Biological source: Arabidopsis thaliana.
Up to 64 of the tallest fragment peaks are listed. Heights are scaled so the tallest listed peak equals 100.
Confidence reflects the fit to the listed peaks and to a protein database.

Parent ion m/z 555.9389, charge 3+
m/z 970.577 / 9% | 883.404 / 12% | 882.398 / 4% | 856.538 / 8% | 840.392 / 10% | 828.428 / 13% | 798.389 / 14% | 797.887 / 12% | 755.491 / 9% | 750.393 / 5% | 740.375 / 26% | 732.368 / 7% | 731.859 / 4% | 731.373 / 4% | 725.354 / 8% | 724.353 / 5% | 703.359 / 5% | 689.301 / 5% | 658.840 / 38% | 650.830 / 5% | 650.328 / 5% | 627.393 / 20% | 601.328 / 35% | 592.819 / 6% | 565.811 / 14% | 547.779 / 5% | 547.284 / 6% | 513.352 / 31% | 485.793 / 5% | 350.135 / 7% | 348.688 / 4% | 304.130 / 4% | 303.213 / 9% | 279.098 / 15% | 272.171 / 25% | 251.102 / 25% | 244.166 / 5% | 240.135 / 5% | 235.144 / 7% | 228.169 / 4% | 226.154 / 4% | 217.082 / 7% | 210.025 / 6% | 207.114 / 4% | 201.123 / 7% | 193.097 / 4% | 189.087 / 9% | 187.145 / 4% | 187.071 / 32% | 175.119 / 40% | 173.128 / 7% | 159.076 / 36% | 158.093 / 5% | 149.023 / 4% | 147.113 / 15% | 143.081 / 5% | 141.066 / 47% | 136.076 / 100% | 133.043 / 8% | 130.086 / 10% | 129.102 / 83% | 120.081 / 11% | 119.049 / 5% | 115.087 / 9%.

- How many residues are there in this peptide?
  Residues: 14.

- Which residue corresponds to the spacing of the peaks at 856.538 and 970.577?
  A gap of 114.039 fits asparagine (N), residue mass 114.043.

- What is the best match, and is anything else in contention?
  ADYDAC[Carbamidomethyl]NTKNPIKR, probability 99%

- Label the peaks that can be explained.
  y1 = 175.119, y2 = 303.213, y4 = 513.352, y5 = 627.393, y6 = 755.491, y7 = 856.538, y8 = 970.577, y8²⁺ = 485.793, y9²⁺ = 565.811, y10²⁺ = 601.328, y11²⁺ = 658.840, y12²⁺ = 740.375, y13²⁺ = 797.887, b2 = 187.071, b3 = 350.135, y1-NH3 = 158.093, y10-NH3²⁺ = 592.819, y11-NH3²⁺ = 650.328, y12-H2O²⁺ = 731.373, y12-NH3²⁺ = 731.859, a2 = 159.076, internal DY-CO = 251.102, internal DY = 279.098, Imm-C(cam) = 133.043, Imm-Y = 136.076, y11-NH3²⁺ 13C = 650.830, y12-NH3²⁺ 13C = 732.368, y13²⁺ 13C = 798.389